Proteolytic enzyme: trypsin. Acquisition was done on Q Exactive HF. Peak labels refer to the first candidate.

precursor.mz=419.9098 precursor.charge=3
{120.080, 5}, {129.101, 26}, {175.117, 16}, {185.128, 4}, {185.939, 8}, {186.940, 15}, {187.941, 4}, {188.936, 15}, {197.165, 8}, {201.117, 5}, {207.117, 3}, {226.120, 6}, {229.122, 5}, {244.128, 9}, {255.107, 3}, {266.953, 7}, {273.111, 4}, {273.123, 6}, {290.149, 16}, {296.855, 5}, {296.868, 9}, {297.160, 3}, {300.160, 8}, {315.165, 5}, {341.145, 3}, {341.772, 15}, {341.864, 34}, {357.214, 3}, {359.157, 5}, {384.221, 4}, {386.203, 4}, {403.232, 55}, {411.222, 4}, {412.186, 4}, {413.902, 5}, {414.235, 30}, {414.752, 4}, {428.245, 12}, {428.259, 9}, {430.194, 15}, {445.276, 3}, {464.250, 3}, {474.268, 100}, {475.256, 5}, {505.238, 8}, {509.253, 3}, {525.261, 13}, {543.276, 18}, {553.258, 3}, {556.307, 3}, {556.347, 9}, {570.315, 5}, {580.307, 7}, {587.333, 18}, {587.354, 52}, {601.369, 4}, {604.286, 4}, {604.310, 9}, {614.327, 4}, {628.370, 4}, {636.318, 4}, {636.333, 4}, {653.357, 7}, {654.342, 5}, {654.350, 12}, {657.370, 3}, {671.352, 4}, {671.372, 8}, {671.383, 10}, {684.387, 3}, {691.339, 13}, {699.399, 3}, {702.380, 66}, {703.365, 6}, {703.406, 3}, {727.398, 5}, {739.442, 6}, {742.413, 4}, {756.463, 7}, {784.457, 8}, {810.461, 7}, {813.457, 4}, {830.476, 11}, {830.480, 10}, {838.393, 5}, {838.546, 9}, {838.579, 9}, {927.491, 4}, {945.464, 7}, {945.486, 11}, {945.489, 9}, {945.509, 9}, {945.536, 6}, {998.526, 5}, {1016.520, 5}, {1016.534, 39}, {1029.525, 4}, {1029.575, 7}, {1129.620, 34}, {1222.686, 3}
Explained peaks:
175.12 → y1 +R
290.15 → y2 +D
403.23 → y3 +L
474.27 → y4 +A
587.35 → y5 +L
702.38 → y6 +D
830.48 → y7 +K
945.51 → y8 +D
1016.53 → y9 +A
1129.62 → y10 +L
428.25 → b4
556.35 → b5 +K
671.37 → b6 +D
784.46 → b7 +L
273.12 → y2-NH3
386.20 → y3-NH3
229.12 → y4-NH3++
813.46 → y7-NH3
927.49 → y8-H2O
464.25 → y8-H2O++
998.53 → y9-H2O
556.31 → y10-H2O++
411.22 → b4-NH3
653.36 → b6-H2O
654.34 → b6-NH3
384.22 → b7-NH3++
756.46 → a7
413.90 → parent-H2O+++
414.24 → parent-NH3+++
185.13 → LA internal
244.13 → DK internal
315.17 → ADK internal
357.21 → KDL internal
359.16 → DKD internal
430.19 → ADKD internal
Rank 1: KLADKDLALDR (confidence 99%)
Error: -1.0 ppm | Explained intensity: 54% | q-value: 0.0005 | Measured neutral mass: 1256.708 Da